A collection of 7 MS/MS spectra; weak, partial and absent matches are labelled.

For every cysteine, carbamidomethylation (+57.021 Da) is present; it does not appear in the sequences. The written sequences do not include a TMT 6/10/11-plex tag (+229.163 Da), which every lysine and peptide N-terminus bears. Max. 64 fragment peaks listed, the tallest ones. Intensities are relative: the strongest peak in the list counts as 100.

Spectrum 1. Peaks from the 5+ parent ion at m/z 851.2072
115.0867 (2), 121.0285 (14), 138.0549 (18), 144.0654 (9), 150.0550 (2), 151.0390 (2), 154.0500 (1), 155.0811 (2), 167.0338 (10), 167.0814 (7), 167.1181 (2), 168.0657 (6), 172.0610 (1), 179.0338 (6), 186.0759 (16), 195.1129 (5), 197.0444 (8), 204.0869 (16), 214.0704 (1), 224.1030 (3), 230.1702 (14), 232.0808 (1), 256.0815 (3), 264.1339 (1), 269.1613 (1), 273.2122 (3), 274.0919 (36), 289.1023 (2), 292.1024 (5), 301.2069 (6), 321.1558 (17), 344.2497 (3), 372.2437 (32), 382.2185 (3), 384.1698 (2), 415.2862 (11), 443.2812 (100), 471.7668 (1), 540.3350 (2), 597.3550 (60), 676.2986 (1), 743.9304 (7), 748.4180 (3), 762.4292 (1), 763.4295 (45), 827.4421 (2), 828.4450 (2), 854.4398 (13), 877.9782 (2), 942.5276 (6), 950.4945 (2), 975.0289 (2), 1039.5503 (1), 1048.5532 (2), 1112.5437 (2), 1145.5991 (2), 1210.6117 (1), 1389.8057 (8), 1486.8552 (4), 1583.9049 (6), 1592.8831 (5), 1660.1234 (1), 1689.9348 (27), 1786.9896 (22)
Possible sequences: no confident match

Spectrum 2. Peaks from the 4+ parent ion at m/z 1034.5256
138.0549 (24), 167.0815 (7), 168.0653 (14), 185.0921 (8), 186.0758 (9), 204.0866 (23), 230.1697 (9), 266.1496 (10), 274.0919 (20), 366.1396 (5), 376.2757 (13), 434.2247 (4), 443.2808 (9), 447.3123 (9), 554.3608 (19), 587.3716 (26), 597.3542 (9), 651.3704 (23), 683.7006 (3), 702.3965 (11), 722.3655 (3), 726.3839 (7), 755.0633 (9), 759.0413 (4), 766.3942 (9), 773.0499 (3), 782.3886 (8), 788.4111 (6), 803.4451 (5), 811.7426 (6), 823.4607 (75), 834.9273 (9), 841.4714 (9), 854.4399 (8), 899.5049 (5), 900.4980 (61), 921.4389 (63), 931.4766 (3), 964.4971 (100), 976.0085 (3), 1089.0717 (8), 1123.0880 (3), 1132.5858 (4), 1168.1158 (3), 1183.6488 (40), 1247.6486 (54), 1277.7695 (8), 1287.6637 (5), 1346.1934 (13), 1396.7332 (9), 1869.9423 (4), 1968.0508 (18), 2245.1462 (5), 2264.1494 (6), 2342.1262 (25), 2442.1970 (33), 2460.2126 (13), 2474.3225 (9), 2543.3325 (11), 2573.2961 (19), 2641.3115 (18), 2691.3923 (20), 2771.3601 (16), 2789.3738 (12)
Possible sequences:
#1 RVSGPDPKPGSNCSPAQS[Phospho]VLSEVPSVPTN[Deamidated]GM[Oxidation]AK: 90%
Mass error: -0.1 ppm
Species: Homo sapiens
Ions assigned:
138.0549 24 unknown
167.0815 7 SP-H2O internal
168.0653 14 unknown
185.0921 8 SP internal
186.0758 9 unknown
204.0866 23 unknown
230.1697 9 whole tag
266.1496 10 unknown
274.0919 20 unknown
366.1396 5 unknown
376.2757 13 y1
434.2247 4 y6++
443.2808 9 unknown
447.3123 9 y2
554.3608 19 b3-H2O
587.3716 26 y4-CH4SO
597.3542 9 unknown
651.3704 23 y4
683.7006 3 unknown
702.3965 11 y5-CH4SO
722.3655 3 unknown
726.3839 7 unknown
755.0633 9 unknown
759.0413 4 unknown
766.3942 9 y5
773.0499 3 unknown
782.3886 8 unknown
788.4111 6 unknown
803.4451 5 y6-CH4SO
811.7426 6 unknown
823.4607 75 b6-H2O
834.9273 9 unknown
841.4714 9 b6
854.4399 8 unknown
899.5049 5 unknown
900.4980 61 y7-CH4SO
921.4389 63 unknown
931.4766 3 unknown
964.4971 100 y7
976.0085 3 unknown
1089.0717 8 b17-NH3++
1123.0880 3 unknown
1132.5858 4 y9-H2O
1168.1158 3 unknown
1183.6488 40 y10-CH4SO
1247.6486 54 y10
1277.7695 8 b8-H2O
1287.6637 5 unknown
1346.1934 13 b22-H3PO4++
1396.7332 9 unknown
1869.9423 4 unknown
1968.0508 18 unknown
2245.1462 5 unknown
2264.1494 6 unknown
2342.1262 25 unknown
2442.1970 33 b19-H2O
2460.2126 13 b19
2474.3225 9 unknown
2543.3325 11 unknown
2573.2961 19 b20
2641.3115 18 unknown
2691.3923 20 b22-H3PO4
2771.3601 16 b22-H2O
2789.3738 12 b22

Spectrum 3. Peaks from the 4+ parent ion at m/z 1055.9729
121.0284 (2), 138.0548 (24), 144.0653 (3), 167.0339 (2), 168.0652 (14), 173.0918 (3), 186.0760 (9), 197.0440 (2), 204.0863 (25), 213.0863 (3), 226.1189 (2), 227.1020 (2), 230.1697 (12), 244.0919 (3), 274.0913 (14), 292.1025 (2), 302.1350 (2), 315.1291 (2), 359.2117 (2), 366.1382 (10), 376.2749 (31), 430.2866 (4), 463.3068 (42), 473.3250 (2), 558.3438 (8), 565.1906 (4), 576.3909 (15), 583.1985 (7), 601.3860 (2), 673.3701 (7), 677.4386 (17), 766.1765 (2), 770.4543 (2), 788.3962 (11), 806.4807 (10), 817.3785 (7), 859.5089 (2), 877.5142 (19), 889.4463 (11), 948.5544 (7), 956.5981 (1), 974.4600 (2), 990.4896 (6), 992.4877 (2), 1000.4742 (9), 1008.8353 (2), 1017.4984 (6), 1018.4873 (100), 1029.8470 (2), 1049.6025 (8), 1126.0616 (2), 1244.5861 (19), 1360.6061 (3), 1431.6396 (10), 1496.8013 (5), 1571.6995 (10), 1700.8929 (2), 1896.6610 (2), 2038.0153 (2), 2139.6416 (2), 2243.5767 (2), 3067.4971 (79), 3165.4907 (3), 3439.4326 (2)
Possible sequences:
#1 SLQDDTEPENGS[Phospho]DISSAENEQTEADQATAAETLSK picked at isotope +1: 20%
#2 SLQDDTEPEN[Deamidated]GS[Phospho]DISSAENEQTEADQATAAETLSK: 20%
#3 SLQDDTEPENGSDISS[Phospho]AENEQTEADQATAAETLSK picked at isotope +1: 15%
#4 SLQDDTEPENGSDIS[Phospho]SAENEQTEADQATAAETLSK picked at isotope +1: 15%
Ions assigned, assuming the first:
121.0284 2 unknown
138.0548 24 unknown
144.0653 3 unknown
167.0339 2 unknown
168.0652 14 unknown
173.0918 3 AT internal
186.0760 9 unknown
197.0440 2 unknown
204.0863 25 unknown
213.0863 3 unknown
226.1189 2 unknown
227.1020 2 EP internal
230.1697 12 whole tag
244.0919 3 QD internal
274.0913 14 unknown
292.1025 2 unknown
302.1350 2 TEA internal
315.1291 2 AEN internal
359.2117 2 unknown
366.1382 10 unknown
376.2749 31 y1
430.2866 4 b2
463.3068 42 y2
473.3250 2 unknown
558.3438 8 b3
565.1906 4 unknown
576.3909 15 y3
583.1985 7 unknown
601.3860 2 unknown
673.3701 7 b4
677.4386 17 y4
766.1765 2 unknown
770.4543 2 unknown
788.3962 11 b5
806.4807 10 y5
817.3785 7 unknown
859.5089 2 y6-H2O
877.5142 19 y6
889.4463 11 b6
948.5544 7 y7
956.5981 1 unknown
974.4600 2 unknown
990.4896 6 a7
992.4877 2 unknown
1000.4742 9 b7-H2O
1008.8353 2 unknown
1017.4984 6 unknown
1018.4873 100 b7
1029.8470 2 unknown
1049.6025 8 y8
1126.0616 2 unknown
1244.5861 19 b9
1360.6061 3 unknown
1431.6396 10 y25++
1496.8013 5 unknown
1571.6995 10 unknown
1700.8929 2 unknown
1896.6610 2 unknown
2038.0153 2 unknown
2139.6416 2 unknown
2243.5767 2 unknown
3067.4971 79 unknown
3165.4907 3 unknown
3439.4326 2 unknown

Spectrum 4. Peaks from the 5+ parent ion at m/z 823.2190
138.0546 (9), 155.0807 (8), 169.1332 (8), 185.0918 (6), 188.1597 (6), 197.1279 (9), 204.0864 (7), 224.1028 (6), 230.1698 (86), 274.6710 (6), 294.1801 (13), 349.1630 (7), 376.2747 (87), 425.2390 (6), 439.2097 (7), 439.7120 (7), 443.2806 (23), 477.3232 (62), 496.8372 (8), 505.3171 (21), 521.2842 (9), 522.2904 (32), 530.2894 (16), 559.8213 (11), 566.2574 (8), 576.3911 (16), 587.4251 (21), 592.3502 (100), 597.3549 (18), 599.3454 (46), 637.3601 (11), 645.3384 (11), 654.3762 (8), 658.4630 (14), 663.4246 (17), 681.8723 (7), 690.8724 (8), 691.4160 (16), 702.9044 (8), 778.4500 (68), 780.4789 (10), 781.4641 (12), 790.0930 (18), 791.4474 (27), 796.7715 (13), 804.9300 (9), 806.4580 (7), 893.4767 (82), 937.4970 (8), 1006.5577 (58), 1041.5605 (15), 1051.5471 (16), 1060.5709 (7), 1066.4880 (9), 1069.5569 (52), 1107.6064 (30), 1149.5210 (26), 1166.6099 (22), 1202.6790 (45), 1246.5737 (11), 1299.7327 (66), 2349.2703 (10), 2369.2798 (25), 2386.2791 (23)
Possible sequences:
#1 KAPS[Phospho]PVATAGQSQGPGPSASTTVSPSDTANCSVTK picked at isotope +1: 50%
Ions assigned:
138.0546 9 unknown
155.0807 8 unknown
169.1332 8 unknown
185.0918 6 unknown
188.1597 6 unknown
197.1279 9 unknown
204.0864 7 unknown
224.1028 6 unknown
230.1698 86 whole tag
274.6710 6 unknown
294.1801 13 unknown
349.1630 7 unknown
376.2747 87 y1
425.2390 6 unknown
439.2097 7 unknown
439.7120 7 unknown
443.2806 23 unknown
477.3232 62 y2
496.8372 8 unknown
505.3171 21 unknown
521.2842 9 unknown
522.2904 32 unknown
530.2894 16 unknown
559.8213 11 b6++
566.2574 8 unknown
576.3911 16 y3
587.4251 21 b1
592.3502 100 unknown
597.3549 18 unknown
599.3454 46 unknown
637.3601 11 unknown
645.3384 11 unknown
654.3762 8 unknown
658.4630 14 b2
663.4246 17 y4
681.8723 7 unknown
690.8724 8 unknown
691.4160 16 unknown
702.9044 8 unknown
778.4500 68 unknown
780.4789 10 unknown
781.4641 12 unknown
790.0930 18 unknown
791.4474 27 unknown
796.7715 13 unknown
804.9300 9 unknown
806.4580 7 unknown
893.4767 82 unknown
937.4970 8 y6
1006.5577 58 unknown
1041.5605 15 unknown
1051.5471 16 unknown
1060.5709 7 unknown
1066.4880 9 unknown
1069.5569 52 unknown
1107.6064 30 unknown
1149.5210 26 unknown
1166.6099 22 unknown
1202.6790 45 unknown
1246.5737 11 unknown
1299.7327 66 unknown
2349.2703 10 unknown
2369.2798 25 unknown
2386.2791 23 unknown

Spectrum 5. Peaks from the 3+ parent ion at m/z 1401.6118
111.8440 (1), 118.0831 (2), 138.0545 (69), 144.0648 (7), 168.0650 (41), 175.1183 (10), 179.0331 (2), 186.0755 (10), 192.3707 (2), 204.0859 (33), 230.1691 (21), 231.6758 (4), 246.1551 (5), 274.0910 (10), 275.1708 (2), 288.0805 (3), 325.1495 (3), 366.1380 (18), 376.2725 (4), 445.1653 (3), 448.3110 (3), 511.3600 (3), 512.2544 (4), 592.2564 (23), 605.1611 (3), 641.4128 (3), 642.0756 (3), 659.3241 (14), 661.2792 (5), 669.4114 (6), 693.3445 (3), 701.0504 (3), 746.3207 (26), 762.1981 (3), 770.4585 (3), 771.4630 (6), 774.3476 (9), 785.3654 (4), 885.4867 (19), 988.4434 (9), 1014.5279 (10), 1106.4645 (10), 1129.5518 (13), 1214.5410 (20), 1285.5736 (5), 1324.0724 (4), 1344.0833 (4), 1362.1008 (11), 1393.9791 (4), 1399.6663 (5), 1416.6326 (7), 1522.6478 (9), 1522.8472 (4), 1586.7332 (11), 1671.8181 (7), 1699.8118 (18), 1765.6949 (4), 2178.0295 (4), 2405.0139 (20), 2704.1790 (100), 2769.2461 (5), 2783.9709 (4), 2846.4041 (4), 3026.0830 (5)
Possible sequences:
#1 AGPTLTDEN[Deamidated]GDDLGLPPSPGDTSY[Phospho]YQDQVDDFHEAR: 90%
Mass error: +0.5 ppm
Species: Homo sapiens
Ions assigned:
111.8440 1 unknown
118.0831 2 unknown
138.0545 69 unknown
144.0648 7 unknown
168.0650 41 unknown
175.1183 10 y1
179.0331 2 unknown
186.0755 10 unknown
192.3707 2 unknown
204.0859 33 unknown
230.1691 21 whole tag
231.6758 4 unknown
246.1551 5 y2
274.0910 10 unknown
275.1708 2 unknown
288.0805 3 N[Deamidated]GD internal
325.1495 3 unknown
366.1380 18 unknown
376.2725 4 unknown
445.1653 3 unknown
448.3110 3 unknown
511.3600 3 unknown
512.2544 4 y4
592.2564 23 unknown
605.1611 3 unknown
641.4128 3 a5
642.0756 3 unknown
659.3241 14 y5
661.2792 5 unknown
669.4114 6 b5
693.3445 3 unknown
701.0504 3 unknown
746.3207 26 unknown
762.1981 3 unknown
770.4585 3 b6
771.4630 6 unknown
774.3476 9 y6
785.3654 4 unknown
885.4867 19 b7
988.4434 9 y8
1014.5279 10 b8
1106.4645 10 unknown
1129.5518 13 b9
1214.5410 20 unknown
1285.5736 5 unknown
1324.0724 4 unknown
1344.0833 4 unknown
1362.1008 11 unknown
1393.9791 4 unknown
1399.6663 5 unknown
1416.6326 7 b12
1522.6478 9 y12
1522.8472 4 unknown
1586.7332 11 b14
1671.8181 7 a15
1699.8118 18 b15
1765.6949 4 y13
2178.0295 4 unknown
2405.0139 20 unknown
2704.1790 100 unknown
2769.2461 5 unknown
2783.9709 4 unknown
2846.4041 4 unknown
3026.0830 5 unknown

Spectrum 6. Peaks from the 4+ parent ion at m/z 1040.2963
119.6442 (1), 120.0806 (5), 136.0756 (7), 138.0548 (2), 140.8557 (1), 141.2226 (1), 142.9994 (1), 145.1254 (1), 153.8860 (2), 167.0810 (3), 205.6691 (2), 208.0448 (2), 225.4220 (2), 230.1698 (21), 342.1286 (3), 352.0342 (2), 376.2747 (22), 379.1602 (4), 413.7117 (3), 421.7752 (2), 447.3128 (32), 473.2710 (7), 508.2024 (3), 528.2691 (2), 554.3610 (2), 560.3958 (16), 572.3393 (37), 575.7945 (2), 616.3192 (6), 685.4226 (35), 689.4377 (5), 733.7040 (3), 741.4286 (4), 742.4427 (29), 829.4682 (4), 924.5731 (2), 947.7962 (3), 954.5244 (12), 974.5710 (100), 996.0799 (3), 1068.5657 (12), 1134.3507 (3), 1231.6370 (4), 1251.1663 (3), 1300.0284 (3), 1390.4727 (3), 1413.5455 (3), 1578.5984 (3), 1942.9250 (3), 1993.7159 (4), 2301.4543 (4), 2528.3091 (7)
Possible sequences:
#1 GWVLGPN[Deamidated]NYYSFASQQQKPEDTTIPSTELAK: 85%
Mass error: -0.1 ppm
Species: Homo sapiens
Ions assigned:
119.6442 1 unknown
120.0806 5 Imm-F
136.0756 7 Imm-Y
138.0548 2 unknown
140.8557 1 unknown
141.2226 1 unknown
142.9994 1 unknown
145.1254 1 unknown
153.8860 2 unknown
167.0810 3 unknown
205.6691 2 unknown
208.0448 2 unknown
225.4220 2 unknown
230.1698 21 whole tag
342.1286 3 PED internal
352.0342 2 unknown
376.2747 22 y1
379.1602 4 unknown
413.7117 3 unknown
421.7752 2 unknown
447.3128 32 y2
473.2710 7 b2
508.2024 3 unknown
528.2691 2 PSTEL internal
554.3610 2 unknown
560.3958 16 y3
572.3393 37 b3
575.7945 2 unknown
616.3192 6 unknown
685.4226 35 b4
689.4377 5 y4
733.7040 3 unknown
741.4286 4 unknown
742.4427 29 b5
829.4682 4 unknown
924.5731 2 unknown
947.7962 3 unknown
954.5244 12 b7
974.5710 100 y7
996.0799 3 unknown
1068.5657 12 b8
1134.3507 3 unknown
1231.6370 4 b9
1251.1663 3 unknown
1300.0284 3 unknown
1390.4727 3 unknown
1413.5455 3 unknown
1578.5984 3 unknown
1942.9250 3 unknown
1993.7159 4 unknown
2301.4543 4 unknown
2528.3091 7 b18

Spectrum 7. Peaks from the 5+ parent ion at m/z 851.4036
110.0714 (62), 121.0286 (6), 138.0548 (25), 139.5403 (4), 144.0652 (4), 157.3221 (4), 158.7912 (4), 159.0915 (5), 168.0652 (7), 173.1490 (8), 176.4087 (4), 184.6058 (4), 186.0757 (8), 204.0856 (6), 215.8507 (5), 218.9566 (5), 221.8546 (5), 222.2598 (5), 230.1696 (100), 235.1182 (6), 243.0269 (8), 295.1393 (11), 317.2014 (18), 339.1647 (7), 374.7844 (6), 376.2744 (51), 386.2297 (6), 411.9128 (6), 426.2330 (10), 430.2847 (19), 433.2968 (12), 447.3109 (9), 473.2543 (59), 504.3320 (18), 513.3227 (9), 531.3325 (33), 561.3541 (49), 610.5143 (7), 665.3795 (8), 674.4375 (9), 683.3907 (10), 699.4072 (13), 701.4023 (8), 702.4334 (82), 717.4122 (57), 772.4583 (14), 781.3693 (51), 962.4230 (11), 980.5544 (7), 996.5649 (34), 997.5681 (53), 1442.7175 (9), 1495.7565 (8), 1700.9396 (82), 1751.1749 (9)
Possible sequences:
#1 SLTWPPSGS[Phospho]PSHAGTTPPENGLSEHPCETEQINAK picked at isotope +1: 35%
#2 SLTWPPS[Phospho]GSPSHAGTTPPENGLSEHPCETEQINAK picked at isotope +1: 10%
#3 SLTWPPS[Phospho]GSPSHAGTTPPEN[Deamidated]GLSEHPCETEQINAK: 5%
Ions assigned, assuming the first:
110.0714 62 Imm-H
121.0286 6 unknown
138.0548 25 unknown
139.5403 4 unknown
144.0652 4 unknown
157.3221 4 unknown
158.7912 4 unknown
159.0915 5 Imm-W
168.0652 7 unknown
173.1490 8 unknown
176.4087 4 unknown
184.6058 4 unknown
186.0757 8 unknown
204.0856 6 unknown
215.8507 5 unknown
218.9566 5 unknown
221.8546 5 unknown
222.2598 5 unknown
230.1696 100 whole tag
235.1182 6 unknown
243.0269 8 unknown
295.1393 11 unknown
317.2014 18 b1
339.1647 7 PPSG internal
374.7844 6 unknown
376.2744 51 y1
386.2297 6 unknown
411.9128 6 unknown
426.2330 10 unknown
430.2847 19 b2
433.2968 12 unknown
447.3109 9 y2
473.2543 59 unknown
504.3320 18 unknown
513.3227 9 b3-H2O
531.3325 33 b3
561.3541 49 y3
610.5143 7 unknown
665.3795 8 unknown
674.4375 9 y4
683.3907 10 unknown
699.4072 13 b4-H2O
701.4023 8 unknown
702.4334 82 unknown
717.4122 57 b4
772.4583 14 unknown
781.3693 51 unknown
962.4230 11 unknown
980.5544 7 unknown
996.5649 34 unknown
997.5681 53 unknown
1442.7175 9 unknown
1495.7565 8 unknown
1700.9396 82 unknown
1751.1749 9 unknown

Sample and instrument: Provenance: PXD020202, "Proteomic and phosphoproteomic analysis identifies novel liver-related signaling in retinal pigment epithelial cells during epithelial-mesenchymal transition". The sample was prepared from Homo sapiens. The study examines early signaling and protein abundance changes during epithelial-mesenchymal transition of human induced pluripotent stem cell-derived retinal pigment epithelium monolayers. EMT was induced by enzymatic dissociation or by co-treatment with TGF-beta and TNF-alpha, and the proteome and phosphoproteome were measured at 1 hour and 12 hours. Ten samples were multiplexed with TMT 10-plex. Protein digestion was performed with trypsin. Data acquired on Q Exactive. Processing: isotope clusters collapsed and converted to charge 1; other peaks left as measured.